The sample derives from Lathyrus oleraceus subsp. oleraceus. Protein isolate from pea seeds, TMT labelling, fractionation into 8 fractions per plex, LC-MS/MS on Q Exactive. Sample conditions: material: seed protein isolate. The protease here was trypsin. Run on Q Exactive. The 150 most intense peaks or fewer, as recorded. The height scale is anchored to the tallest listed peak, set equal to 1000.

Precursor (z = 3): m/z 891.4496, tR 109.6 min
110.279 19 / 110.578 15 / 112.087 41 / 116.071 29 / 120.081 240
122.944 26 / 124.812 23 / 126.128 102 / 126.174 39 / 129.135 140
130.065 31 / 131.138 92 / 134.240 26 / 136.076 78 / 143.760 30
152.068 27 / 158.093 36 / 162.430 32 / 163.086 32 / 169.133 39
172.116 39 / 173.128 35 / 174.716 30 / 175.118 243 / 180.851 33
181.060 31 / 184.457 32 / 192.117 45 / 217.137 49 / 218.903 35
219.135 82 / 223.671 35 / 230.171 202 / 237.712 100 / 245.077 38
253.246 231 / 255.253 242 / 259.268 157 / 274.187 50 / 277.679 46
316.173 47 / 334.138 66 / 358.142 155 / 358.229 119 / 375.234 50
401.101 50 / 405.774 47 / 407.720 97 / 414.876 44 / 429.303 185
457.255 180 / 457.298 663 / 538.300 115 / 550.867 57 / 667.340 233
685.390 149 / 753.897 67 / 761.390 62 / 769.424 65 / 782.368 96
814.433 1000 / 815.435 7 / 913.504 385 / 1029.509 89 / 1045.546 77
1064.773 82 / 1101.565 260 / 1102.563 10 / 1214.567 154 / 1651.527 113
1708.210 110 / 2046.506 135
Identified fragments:
112.09  immonium R-NH3
120.08  immonium F
126.13  reporter
129.14  reporter
131.14  reporter
136.08  immonium Y
158.09  y_1-NH3
175.12  y_1
230.17  whole tag
245.08  internal-DE
274.19  y_2
334.14  internal-GEF
358.14  internal-PME
358.23  b_2
375.23  y_3
429.30  a_3
457.30  b_3
538.30  y_4
667.34  y_5
685.39  b_5
782.37  y_6
814.43  b_6
815.44  b_6+i
913.50  b_7
1101.57  b_9
1102.56  b_9+i
1214.57  y_10
Candidates:
* [TMT6plex]-AGVPMEVMGLMLGEFVDEYTVR | 99%
Modified residues: a TMT 6/10/11-plex tag on the N-terminus | Calculated monoisotopic mass: 2671.3263 Da | Intensity explained: 63% | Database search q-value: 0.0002